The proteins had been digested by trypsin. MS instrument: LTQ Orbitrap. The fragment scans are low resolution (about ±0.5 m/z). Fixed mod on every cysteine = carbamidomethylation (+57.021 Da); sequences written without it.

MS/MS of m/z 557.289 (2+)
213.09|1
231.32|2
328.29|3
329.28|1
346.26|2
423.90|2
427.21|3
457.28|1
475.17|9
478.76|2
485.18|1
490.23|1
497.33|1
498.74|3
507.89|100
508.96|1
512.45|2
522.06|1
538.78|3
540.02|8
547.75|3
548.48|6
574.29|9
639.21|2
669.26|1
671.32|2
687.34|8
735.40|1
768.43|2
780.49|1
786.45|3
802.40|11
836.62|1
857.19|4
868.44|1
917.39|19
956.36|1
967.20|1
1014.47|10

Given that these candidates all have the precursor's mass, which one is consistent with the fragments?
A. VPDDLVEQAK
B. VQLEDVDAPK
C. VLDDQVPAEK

Answer A: VPDDLVEQAK.

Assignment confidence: 0.99
Peak annotations:
- y3-18, 328.29
- y3, 346.26
- b4, 427.21
- y4, 475.17
- y9-18(2+), 498.74
- y9(2+), 507.89
- prec-18(2+), 548.48
- y5, 574.29
- b6, 639.21
- y6, 687.34
- b7, 768.43
- y7, 802.40
- y8, 917.39
- y9, 1014.47